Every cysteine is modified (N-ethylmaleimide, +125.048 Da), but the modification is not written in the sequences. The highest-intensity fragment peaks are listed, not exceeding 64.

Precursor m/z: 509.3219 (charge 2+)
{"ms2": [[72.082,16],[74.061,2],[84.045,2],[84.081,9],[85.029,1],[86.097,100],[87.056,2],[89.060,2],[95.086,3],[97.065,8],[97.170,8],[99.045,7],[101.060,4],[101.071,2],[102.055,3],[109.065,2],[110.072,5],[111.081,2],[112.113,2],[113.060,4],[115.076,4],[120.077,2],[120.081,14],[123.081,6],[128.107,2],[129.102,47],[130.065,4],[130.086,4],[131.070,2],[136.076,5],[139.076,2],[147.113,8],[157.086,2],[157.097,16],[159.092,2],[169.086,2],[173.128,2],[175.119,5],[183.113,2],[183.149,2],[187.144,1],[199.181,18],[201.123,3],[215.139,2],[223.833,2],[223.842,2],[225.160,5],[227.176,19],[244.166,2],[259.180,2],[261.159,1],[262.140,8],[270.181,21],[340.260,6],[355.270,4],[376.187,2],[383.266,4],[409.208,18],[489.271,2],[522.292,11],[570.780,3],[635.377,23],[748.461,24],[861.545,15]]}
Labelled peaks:
- 147.113: y1
- 262.140: y2
- 409.208: y3
- 522.292: y4
- 635.377: y5
- 748.461: y6
- 861.545: y7
- 157.097: b2
- 270.181: b3
- 383.266: b4
- 130.086: y1-NH3
- 129.102: a2
- 355.270: a4
- 199.181: int IL-CO
- 227.176: int IL
- 261.159: int IF
- 340.260: int ILL
- 376.187: int IFD
- 489.271: int LIFD
- 72.082: immonium V
- 84.081: immonium K-NH3
- 86.097: immonium L/I
- 120.081: immonium F
Peptide call: GVILLIFDK (0.99)
Modified residues: none
Molecular formula: C50H84N10O12
Theoretical neutral mass: 1016.6270 Da
Precursor error: +2.2 ppm
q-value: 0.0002
Neutral mass: 1016.629 Da
Stretches of unproven order: G1-V2

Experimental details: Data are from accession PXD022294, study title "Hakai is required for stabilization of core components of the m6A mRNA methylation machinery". The material is from Drosophila melanogaster. Experimental condition: strain: S2R+; material: cells; genotype: control knockdown (lacZ dsRNA). The digestion used trypsin. The instrument in this experiment was Q Exactive Plus; ions were fragmented by HCD.